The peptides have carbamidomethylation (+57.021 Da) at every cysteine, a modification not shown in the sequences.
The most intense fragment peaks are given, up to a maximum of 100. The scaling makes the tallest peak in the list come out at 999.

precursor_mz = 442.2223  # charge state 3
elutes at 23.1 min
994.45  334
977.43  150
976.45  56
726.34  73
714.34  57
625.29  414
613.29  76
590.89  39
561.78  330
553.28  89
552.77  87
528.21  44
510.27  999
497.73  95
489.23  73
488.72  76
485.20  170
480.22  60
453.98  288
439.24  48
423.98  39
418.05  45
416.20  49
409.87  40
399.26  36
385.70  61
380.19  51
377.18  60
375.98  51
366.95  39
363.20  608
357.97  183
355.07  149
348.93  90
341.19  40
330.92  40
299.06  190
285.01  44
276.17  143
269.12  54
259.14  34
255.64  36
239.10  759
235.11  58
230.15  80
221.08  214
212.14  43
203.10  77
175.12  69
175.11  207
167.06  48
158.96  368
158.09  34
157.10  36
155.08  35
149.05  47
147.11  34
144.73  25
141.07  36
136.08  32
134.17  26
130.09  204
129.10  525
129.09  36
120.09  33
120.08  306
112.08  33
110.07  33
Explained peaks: imm. F 120.08 | int PG 155.08 | b3-H2O²⁺ 157.10 | y1-NH3 158.09 | a2 175.11 | y1 175.12 | b2 203.10 | int TK-H2O 212.14 | int TK 230.15 | int FS 235.11 | y4²⁺ 255.64 | y2-NH3 259.14 | int PGN 269.12 | y2 276.17 | y3 363.20 | int PGNTD 485.20 | y9-H2O²⁺ 488.72 | y9²⁺ 497.73 | y4 510.27 | y10-H2O²⁺ 552.77 | y10-NH3²⁺ 553.28 | y10²⁺ 561.78 | y5 625.29 | y6 726.34 | y9-H2O 976.45 | y9-NH3 977.43 | y9 994.45
Candidate: TTKPGNTDFSTR, 99%
Calculated mass: 1323.6419 Da; Precursor mass error: +2.4 ppm; Explained intensity: 52%; Protein: Signal-regulatory protein delta (SIRPD, Q9H106); Measured neutral mass: 1323.645 Da

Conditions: Origin (species): Homo sapiens. Fragmentation type: HCD.